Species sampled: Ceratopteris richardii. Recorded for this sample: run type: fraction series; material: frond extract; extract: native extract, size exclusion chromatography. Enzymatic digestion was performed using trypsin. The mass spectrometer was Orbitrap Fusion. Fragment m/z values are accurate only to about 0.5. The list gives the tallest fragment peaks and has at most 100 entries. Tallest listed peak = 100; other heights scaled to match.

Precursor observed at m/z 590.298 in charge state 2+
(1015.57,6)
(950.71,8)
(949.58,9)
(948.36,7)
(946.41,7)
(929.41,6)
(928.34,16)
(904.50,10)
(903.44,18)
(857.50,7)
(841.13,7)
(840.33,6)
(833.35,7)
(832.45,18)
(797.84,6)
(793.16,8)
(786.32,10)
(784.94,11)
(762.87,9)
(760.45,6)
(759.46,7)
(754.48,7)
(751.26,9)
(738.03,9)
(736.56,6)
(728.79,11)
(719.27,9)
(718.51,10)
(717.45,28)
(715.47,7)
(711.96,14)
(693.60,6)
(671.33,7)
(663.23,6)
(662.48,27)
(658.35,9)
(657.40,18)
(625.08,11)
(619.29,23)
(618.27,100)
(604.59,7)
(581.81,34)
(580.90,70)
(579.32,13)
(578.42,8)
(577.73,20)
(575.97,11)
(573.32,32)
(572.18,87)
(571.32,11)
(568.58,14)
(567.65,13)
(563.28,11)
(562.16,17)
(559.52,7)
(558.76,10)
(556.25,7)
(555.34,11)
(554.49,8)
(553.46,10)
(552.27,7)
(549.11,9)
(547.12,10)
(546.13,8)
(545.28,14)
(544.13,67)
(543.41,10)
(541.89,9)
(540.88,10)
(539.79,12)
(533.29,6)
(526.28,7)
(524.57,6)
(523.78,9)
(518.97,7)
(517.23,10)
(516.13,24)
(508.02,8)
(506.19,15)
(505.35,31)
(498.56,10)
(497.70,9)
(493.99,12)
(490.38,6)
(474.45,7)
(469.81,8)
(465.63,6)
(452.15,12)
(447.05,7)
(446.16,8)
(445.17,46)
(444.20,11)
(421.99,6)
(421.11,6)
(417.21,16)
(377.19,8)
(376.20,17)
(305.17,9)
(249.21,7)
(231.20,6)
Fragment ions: 249.21: a2, 305.17: y3, 376.20: y4, 445.17: b4-H2O, 505.35: y5, 544.13: b5-H2O, 545.28: b5-H2O isotope, 562.16: b5, 580.90: precursor-H2O++, 618.27: y6, 619.29: y6 isotope, 657.40: b6-H2O, 658.35: b6-H2O isotope, 717.45: y7, 718.51: y7 isotope, 786.32: b7-H2O, 832.45: y8, 833.35: y8 isotope, 903.44: y9, 904.50: y9 isotope, 928.34: b9-H2O, 929.41: b9-H2O isotope, 946.41: b9
ID: EFADVLEAASK (99%)
Modifications: none
Elemental formula: C52H82N12O19
Monoisotopic mass: 1178.5819 Da
Intensity explained: 40%
Bond coverage: 8 of 10
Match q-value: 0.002
Protein match: Peptidase M16C associated domain-containing protein (KP509_22G008200, A0A8T2S2I4)
Species: Ceratopteris richardii